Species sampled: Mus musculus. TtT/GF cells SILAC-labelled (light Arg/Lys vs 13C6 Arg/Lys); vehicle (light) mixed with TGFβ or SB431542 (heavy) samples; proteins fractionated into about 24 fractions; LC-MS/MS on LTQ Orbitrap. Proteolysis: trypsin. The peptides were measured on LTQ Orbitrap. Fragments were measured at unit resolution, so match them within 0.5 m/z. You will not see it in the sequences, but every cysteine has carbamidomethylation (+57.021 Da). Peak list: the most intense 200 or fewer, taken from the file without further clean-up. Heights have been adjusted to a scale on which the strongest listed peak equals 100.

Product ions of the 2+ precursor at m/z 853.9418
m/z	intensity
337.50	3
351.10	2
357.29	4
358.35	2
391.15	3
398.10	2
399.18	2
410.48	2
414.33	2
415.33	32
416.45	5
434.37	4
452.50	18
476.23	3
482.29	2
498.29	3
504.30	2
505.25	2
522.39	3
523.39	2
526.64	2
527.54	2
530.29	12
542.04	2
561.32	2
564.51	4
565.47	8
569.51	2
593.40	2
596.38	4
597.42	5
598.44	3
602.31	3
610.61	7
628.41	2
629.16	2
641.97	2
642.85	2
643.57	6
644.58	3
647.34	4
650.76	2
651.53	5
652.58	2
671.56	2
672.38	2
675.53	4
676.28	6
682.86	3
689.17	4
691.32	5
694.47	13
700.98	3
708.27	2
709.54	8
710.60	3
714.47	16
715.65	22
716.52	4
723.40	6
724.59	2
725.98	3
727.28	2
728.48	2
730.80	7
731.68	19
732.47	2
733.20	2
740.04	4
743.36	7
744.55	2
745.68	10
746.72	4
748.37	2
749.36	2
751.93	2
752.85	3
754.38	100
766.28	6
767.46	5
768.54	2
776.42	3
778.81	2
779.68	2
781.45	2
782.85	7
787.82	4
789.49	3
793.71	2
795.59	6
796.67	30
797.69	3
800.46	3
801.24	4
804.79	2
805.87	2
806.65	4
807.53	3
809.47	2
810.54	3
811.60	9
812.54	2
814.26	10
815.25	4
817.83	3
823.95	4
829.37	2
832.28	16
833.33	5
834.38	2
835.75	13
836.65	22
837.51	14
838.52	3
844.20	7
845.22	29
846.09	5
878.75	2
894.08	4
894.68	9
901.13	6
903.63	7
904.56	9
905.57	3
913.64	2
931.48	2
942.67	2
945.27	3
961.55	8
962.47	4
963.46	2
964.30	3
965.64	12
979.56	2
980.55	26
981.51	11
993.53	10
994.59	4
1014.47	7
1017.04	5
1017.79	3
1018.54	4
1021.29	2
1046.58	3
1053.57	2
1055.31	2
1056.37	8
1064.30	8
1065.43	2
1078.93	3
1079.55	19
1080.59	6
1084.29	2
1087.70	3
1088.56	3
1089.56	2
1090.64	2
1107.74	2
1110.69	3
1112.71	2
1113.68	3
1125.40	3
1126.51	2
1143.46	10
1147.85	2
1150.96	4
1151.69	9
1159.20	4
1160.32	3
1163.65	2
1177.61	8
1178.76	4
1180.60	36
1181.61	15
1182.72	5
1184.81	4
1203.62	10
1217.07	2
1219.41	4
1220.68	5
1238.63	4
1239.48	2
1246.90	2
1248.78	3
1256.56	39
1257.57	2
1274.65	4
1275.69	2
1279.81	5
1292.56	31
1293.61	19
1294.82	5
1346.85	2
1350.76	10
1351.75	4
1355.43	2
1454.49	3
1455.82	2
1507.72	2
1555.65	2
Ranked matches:
1) DLQGLTVEHAIDSFR[Label:13C(6)], very strong, 99%
Elemental formula: C68[13C]6H117N21O25; Error: -2.4 ppm; Bond coverage: 9 of 14; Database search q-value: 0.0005; Protein match: U4/U6.U5 tri-snRNP-associated protein 1 (Sart1, Q9Z315); Order taken from the database: L2-Q3, E8-H9, A10-I11, S13-R15
Ions assigned:
- b3, 357.29
- b4, 414.33
- y3, 415.33
- y3 13C, 416.45
- y4, 530.29
- b6, 628.41
- b7-H2O, 709.54
- b7-H2O 13C, 710.60
- y6, 714.47
- y14(2+), 796.67
- prec-H2O(2+), 845.22
- y8, 980.55
- y8 13C, 981.51
- b9, 993.53
- b9 13C, 994.59
- b10-H2O, 1046.58
- y9, 1079.55
- y9 13C, 1080.59
- b11, 1177.61
- b11 13C, 1178.76
- y10, 1180.60
- y10 13C, 1181.61
- b12-H2O, 1274.65
- b12, 1292.56
- y12, 1350.76
- y12 13C, 1351.75